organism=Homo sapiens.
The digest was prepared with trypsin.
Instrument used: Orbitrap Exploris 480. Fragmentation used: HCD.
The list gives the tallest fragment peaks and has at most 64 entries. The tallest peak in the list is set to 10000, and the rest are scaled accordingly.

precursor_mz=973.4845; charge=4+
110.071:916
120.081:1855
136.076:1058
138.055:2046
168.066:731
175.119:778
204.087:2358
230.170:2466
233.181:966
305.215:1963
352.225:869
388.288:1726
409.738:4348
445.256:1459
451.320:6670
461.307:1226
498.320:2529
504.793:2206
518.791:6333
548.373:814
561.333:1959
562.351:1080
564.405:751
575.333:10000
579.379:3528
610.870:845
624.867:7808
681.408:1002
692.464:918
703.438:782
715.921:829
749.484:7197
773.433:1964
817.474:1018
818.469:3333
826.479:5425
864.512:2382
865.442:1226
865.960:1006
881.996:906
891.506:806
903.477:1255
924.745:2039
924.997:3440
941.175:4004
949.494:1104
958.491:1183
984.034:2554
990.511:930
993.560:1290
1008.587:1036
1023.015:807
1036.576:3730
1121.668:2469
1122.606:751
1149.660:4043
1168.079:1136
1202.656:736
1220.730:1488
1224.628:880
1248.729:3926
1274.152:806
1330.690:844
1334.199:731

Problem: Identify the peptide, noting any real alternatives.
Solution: [+304.2071]-RLEDAFIVIS[+79.9663]DS[+79.9663]DGEEPK[+304.2071]EENGLQK[+304.2071] (confidence 0.99)

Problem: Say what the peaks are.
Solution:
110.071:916 ?
120.081:1855 imm. F
136.076:1058 ?
138.055:2046 ?
168.066:731 ?
175.119:778 ?
204.087:2358 ?
230.170:2466 ?
233.181:966 ?
305.215:1963 whole tag
352.225:869 b3^2
388.288:1726 ?
409.738:4348 b4^2
445.256:1459 b5^2
451.320:6670 y1
461.307:1226 ?
498.320:2529 ?
504.793:2206 ?
518.791:6333 b6^2
548.373:814 ?
561.333:1959 ?
562.351:1080 y2-NH3
564.405:751 ?
575.333:10000 b7^2
579.379:3528 y2
610.870:845 ?
624.867:7808 b8^2
681.408:1002 b9^2
692.464:918 y3
703.438:782 b3
715.921:829 b10-H3PO4^2
749.484:7197 y4
773.433:1964 b11-H3PO4^2
817.474:1018 y9-NH3^2
818.469:3333 b4
826.479:5425 ?
864.512:2382 ?
865.442:1226 ?
865.960:1006 ?
881.996:906 y10-NH3^2
891.506:806 ?
903.477:1255 ?
924.745:2039 ?
924.997:3440 ?
941.175:4004 ?
949.494:1104 ?
958.491:1183 ?
984.034:2554 ?
990.511:930 ?
993.560:1290 ?
1008.587:1036 ?
1023.015:807 ?
1036.576:3730 b6
1121.668:2469 a7
1122.606:751 ?
1149.660:4043 b7
1168.079:1136 ?
1202.656:736 ?
1220.730:1488 a8
1224.628:880 ?
1248.729:3926 b8
1274.152:806 ?
1330.690:844 ?
1334.199:731 ?

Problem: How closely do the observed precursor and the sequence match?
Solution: -3.1 ppm, based on a calculated m/z of 973.4875.

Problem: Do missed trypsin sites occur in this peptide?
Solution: Missed cleavages: 2; C-terminal to R1 and K18.

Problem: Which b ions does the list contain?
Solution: b3, b4, b5, b6, b7, b8 and b9.

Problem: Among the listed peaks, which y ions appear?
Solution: y1, y2, y3 and y4.